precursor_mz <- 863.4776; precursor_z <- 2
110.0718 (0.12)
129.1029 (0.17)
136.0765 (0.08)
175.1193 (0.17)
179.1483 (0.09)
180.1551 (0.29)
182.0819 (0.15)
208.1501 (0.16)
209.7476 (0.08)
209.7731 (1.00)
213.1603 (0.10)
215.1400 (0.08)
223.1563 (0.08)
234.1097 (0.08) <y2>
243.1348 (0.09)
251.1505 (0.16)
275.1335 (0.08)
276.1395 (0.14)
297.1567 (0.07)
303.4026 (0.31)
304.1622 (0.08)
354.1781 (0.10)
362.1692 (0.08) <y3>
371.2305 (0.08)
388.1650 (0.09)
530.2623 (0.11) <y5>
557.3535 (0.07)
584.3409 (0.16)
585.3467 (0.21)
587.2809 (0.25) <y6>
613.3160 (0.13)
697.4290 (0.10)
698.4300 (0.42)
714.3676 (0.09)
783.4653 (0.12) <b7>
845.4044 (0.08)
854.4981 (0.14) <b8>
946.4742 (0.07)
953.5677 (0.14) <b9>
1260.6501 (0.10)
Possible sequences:
  KLAEEVIAVSVGPAQSQ: 90%
Modifications: none
Chemical formula: C75H128N20O26
Theoretical neutral mass: 1724.9309 Da
Matched intensity: 15%
Cleavages seen: 7 of 16
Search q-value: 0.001
Protein: Electron transfer flavoprotein subunit beta (Etfb, Q8MR58)
Taxon: Drosophila melanogaster
Cleavage: one end was not made by the enzyme
Stretches of unproven order: K1-I7, S10-V11, P13-A14, S16-Q17

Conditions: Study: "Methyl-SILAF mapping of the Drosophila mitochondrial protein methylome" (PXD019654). The sample originates from Drosophila melanogaster. Digest: trypsin. Precursor fragmentation: HCD.